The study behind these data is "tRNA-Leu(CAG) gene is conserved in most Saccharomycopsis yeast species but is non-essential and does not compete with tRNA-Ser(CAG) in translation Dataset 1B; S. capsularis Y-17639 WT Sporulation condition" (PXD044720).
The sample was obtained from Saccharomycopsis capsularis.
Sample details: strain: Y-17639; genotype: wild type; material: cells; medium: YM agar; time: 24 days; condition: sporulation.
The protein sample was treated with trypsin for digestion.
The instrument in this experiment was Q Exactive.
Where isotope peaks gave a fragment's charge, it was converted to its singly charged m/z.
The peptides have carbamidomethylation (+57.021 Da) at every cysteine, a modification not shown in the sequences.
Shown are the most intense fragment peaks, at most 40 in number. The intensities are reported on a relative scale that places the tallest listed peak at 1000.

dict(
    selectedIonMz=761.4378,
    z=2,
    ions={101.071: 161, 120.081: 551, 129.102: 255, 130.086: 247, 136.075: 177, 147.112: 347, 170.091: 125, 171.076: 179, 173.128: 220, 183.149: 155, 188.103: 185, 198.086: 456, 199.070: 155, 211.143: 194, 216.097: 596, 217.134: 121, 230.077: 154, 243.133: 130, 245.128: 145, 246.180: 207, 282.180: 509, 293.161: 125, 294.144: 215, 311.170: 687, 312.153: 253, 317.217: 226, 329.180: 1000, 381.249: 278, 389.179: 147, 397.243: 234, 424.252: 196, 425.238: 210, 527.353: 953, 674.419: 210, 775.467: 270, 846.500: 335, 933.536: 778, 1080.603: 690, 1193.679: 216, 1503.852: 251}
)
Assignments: [(101.071, "a1"), (120.081, "imm(F)"), (129.102, "y1-H2O"), (130.086, "y1-NH3"), (147.112, "y1"), (183.149, "PL-CO internal"), (188.103, "a2"), (198.086, "b2-H2O"), (199.070, "b2-NH3"), (211.143, "PL internal"), (216.097, "b2"), (217.134, "FP-CO internal"), (245.128, "FP internal"), (246.180, "y2"), (282.180, "PLA internal"), (311.170, "b3-H2O"), (312.153, "b3-NH3"), (317.217, "y3"), (329.180, "b3"), (381.249, "PLAV internal"), (424.252, "b4-H2O"), (425.238, "b4-NH3"), (527.353, "y5"), (674.419, "y6"), (775.467, "y7"), (846.500, "y8"), (933.536, "y9"), (1080.603, "y10"), (1193.679, "y11")]
Candidate peptides:
* QSLLFSATFPLAVK (99%)
Error: +0.5 ppm; Share of listed intensity explained: 84%; Bonds covered: 11 of 13; Source protein: ATP-dependent RNA helicase DHH1 (DASC09_008860, A0AAV5QFQ7); Measured neutral mass: 1520.861 Da; Stretches of unproven order: Q1-S2, P10-L11